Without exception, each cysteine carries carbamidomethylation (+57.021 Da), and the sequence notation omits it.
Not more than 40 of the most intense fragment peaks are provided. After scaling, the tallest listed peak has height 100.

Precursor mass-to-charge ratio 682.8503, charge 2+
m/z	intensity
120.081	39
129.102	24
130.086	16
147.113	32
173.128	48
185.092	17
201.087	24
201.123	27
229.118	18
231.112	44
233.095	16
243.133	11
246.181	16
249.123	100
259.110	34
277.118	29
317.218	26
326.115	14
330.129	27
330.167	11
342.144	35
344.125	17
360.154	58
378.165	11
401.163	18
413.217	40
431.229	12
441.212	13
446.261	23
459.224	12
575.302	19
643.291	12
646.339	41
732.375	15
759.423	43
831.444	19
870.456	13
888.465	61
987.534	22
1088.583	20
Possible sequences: {"EFTVELAEEAVK": "99%"}
Calculated monoisotopic mass: 1363.6871 Da; Species: Spodoptera frugiperda; Measured neutral mass: 1363.686 Da; Residues the ladder does not order: E1-F2
Peaks accounted for:
| m/z | ion |
|---|---|
| 120.081 | Imm-F |
| 129.102 | y1-18 |
| 130.086 | y1-17 |
| 147.113 | y1 |
| 173.128 | internal TV-28 |
| 201.087 | internal AE |
| 201.123 | internal TV |
| 229.118 | internal VE |
| 243.133 | internal EL |
| 246.181 | y2 |
| 249.123 | a2 |
| 259.110 | b2-18 |
| 277.118 | b2 |
| 317.218 | y3 |
| 330.129 | internal AEE |
| 330.167 | internal TVE |
| 360.154 | b3-18 |
| 378.165 | b3 |
| 401.163 | internal AEEA |
| 446.261 | y4 |
| 459.224 | b4-18 |
| 575.302 | y5 |
| 646.339 | y6 |
| 759.423 | y7 |
| 870.456 | y8-18 |
| 888.465 | y8 |
| 987.534 | y9 |
| 1088.583 | y10 |

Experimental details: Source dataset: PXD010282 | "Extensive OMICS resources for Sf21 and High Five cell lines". The study's record names Spodoptera frugiperda and Trichoplusia ni. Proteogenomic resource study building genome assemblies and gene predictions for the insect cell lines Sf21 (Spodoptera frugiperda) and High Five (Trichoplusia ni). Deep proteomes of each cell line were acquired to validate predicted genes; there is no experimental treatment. The sample: strain: Sf21; material: cells; extract: tryptic peptides, high pH reversed-phase prefractionated; method: MaxQuant Andromeda peak list, HCD FTMS. The peptides result from digestion with trypsin. Processing: isotope clusters collapsed and converted to charge 1; other peaks left as measured.